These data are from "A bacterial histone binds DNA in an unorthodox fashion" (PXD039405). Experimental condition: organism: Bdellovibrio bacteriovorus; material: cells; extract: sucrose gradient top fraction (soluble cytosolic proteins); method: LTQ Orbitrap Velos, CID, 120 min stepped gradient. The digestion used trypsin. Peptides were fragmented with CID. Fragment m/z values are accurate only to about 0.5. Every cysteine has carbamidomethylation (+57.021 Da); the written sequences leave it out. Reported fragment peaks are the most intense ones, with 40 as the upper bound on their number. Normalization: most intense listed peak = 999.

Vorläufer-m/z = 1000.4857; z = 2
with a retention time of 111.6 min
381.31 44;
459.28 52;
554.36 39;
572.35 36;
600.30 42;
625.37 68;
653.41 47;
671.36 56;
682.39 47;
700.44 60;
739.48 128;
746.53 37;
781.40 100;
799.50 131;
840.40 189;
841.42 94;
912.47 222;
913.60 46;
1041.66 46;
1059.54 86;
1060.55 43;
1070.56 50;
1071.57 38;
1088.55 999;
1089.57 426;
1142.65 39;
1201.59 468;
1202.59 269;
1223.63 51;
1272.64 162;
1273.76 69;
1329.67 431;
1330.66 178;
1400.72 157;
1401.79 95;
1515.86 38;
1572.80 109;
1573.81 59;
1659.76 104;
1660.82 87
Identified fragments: 381.31 (y(3)), 572.35 (a(7)), 600.30 (b(7)), 625.37 (y(5)), 653.41 (b(8)-H2O), 671.36 (b(8)), 700.44 (a(9)), 739.48 (y(6)), 781.40 (b(10)-H2O), 799.50 (b(10)), 840.40 (y(7)), 841.42 (y(7) M+1), 912.47 (b(11)), 913.60 (b(11) M+1), 1041.66 (b(12)-H2O), 1059.54 (b(12)), 1060.55 (b(12) M+1), 1070.56 (y(9)-H2O), 1088.55 (y(9)), 1089.57 (y(9) M+1), 1142.65 (b(13)-H2O), 1201.59 (y(10)), 1202.59 (y(10) M+1), 1272.64 (y(11)), 1273.76 (y(11) M+1), 1329.67 (y(12)), 1330.66 (y(12) M+1), 1400.72 (y(13)), 1401.79 (y(13) M+1), 1515.86 (y(14)), 1572.80 (y(15)), 1573.81 (y(15) M+1), 1659.76 (y(16)), 1660.82 (y(16) M+1)
Top candidate: VLGASGDAGAIFTTNDEYAK
ID confidence: confident, 99%
Formula: C87H134N22O32
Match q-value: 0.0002
Protein match: Pyridoxal phosphate-dependent aminotransferase (B9G79_07925, A0A1Z3N7P2)
Protein's organism: Bdellovibrio bacteriovorus
Order not fixed by the main ion series: V1-A4, D16-E17, Y18-K20